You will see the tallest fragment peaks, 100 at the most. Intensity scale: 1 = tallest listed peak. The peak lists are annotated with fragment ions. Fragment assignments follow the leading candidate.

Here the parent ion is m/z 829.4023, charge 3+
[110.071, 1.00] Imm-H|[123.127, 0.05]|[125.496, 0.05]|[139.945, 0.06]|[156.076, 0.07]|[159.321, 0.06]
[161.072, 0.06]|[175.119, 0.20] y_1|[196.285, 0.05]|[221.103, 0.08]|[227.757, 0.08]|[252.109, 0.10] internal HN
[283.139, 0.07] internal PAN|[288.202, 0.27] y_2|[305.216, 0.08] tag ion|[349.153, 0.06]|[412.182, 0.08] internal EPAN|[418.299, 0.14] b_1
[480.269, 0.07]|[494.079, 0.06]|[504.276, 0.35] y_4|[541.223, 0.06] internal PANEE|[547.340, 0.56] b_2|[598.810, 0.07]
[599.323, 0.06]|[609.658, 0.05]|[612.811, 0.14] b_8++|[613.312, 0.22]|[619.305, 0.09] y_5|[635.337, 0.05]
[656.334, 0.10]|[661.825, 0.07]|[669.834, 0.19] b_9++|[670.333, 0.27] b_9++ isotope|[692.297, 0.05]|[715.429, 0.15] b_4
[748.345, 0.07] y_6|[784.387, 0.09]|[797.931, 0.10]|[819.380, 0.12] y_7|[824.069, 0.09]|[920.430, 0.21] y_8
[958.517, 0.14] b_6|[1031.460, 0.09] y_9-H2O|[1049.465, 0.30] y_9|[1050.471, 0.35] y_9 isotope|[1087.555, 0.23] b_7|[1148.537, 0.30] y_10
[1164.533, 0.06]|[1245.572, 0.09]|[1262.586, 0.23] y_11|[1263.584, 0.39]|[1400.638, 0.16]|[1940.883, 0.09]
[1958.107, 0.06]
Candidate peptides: {"(+304.21)-LEPANEEHNVETAEDSEIR": 0.99}
Elemental formula: C97[13C]7H165N27[15N]2O41; Theoretical neutral mass: 2485.1893 Da; Organism: Homo sapiens; Precursor neutral mass: 2485.185 Da

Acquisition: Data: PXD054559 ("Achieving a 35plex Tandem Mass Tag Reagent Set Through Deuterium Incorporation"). The sample was sourced from Homo sapiens. Experimental condition: material: cells. The sample was digested using trypsin. Fragmented by HCD.